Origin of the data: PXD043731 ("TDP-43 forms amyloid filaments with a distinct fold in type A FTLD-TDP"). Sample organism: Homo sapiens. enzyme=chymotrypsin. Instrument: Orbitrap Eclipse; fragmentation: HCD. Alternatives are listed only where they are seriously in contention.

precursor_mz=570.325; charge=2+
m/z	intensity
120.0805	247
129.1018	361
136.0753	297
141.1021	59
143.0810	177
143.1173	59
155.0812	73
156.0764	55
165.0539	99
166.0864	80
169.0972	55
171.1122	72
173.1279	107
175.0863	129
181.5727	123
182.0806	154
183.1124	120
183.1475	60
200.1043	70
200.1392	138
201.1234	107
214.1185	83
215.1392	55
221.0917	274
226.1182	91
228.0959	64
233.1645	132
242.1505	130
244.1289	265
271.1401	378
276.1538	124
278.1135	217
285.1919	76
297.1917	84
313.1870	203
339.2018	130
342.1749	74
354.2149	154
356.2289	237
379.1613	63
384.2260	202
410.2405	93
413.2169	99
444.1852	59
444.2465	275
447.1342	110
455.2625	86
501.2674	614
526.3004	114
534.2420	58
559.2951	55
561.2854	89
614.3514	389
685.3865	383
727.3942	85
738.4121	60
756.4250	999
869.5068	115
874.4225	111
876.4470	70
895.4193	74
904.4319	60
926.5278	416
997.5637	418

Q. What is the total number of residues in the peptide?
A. The peptide is 13 residues long.

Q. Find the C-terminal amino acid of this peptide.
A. Glutamate [E].

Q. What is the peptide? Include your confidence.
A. {"AAAGIAAIGPAKE": "90%"}

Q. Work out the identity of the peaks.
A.
276.1538 y(2)
444.2465 y(4)
501.2674 y(5)
614.3514 y(6)
685.3865 y(7)
756.4250 y(8)
869.5068 y(9)
926.5278 y(10)
997.5637 y(11)
143.0810 b(2)
214.1185 b(3)
271.1401 b(4)
384.2260 b(5)
455.2625 b(6)
526.3004 b(7)
738.4121 y(8)-H2O
356.2289 a(5)
141.1021 int PA-CO
143.1173 int GI-CO
155.0812 int GP
169.0972 int PA
171.1122 int GI
200.1043 int AAG
200.1392 int AK
226.1182 int GPA
242.1505 int AGI
297.1917 int PAK
313.1870 int AAGI
339.2018 int AIGP
354.2149 int GPAK

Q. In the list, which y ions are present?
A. y2, y4, y5, y6, y7, y8, y9, y10 and y11.

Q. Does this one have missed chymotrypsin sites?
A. No site was missed.

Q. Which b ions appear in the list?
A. b2, b3, b4, b5, b6 and b7.

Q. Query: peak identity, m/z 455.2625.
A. mz=455.2625; ion=b(6); description=the first 6 residues (AAAGIA), charge 1+